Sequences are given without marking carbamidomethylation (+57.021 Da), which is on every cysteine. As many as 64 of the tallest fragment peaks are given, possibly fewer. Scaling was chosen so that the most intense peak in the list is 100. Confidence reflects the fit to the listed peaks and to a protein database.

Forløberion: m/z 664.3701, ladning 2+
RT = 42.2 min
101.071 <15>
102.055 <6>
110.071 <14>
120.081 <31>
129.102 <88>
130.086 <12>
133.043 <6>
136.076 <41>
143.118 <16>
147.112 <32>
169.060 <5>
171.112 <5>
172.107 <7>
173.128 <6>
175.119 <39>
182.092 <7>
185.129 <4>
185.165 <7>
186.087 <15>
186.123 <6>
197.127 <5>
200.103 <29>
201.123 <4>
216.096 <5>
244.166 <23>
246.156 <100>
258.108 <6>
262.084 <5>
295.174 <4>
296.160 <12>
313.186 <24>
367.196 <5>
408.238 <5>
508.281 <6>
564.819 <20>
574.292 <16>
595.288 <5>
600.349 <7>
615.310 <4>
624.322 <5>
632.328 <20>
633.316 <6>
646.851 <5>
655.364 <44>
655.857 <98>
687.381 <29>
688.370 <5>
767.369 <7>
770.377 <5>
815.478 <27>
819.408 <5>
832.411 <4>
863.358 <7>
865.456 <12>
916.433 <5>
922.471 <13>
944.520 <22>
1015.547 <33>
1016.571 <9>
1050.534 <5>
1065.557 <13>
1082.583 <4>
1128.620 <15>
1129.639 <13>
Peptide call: QALAEKLNVDAR
Estimated probability: 99%
Modified residues: none | Calculated mass: 1326.7256 Da | Precursor error: +0.1 ppm | Cleavages seen: 9 of 11 | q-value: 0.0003 | Precursor neutral mass: 1326.726 Da
Peaks accounted for: 101.071 (a1) | 102.055 (Imm-E) | 172.107 (a2) | 175.119 (y1) | 182.092 (b2-H2O) | 185.129 (internal-AL) | 200.103 (b2) | 246.156 (y2) | 295.174 (b3-H2O) | 296.160 (b3-NH3) | 313.186 (b3) | 367.196 (b4-NH3) | 408.238 (y7(2+)) | 508.281 (y9(2+)) | 564.819 (y10(2+)) | 574.292 (y5) | 600.349 (y11(2+)) | 655.364 (parent-H2O(2+)) | 655.857 (parent-NH3(2+)) | 687.381 (y6) | 815.478 (y7) | 944.520 (y8) | 1015.547 (y9) | 1065.557 (b10-NH3) | 1082.583 (b10) | 1128.620 (y10)

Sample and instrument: enzyme=trypsin.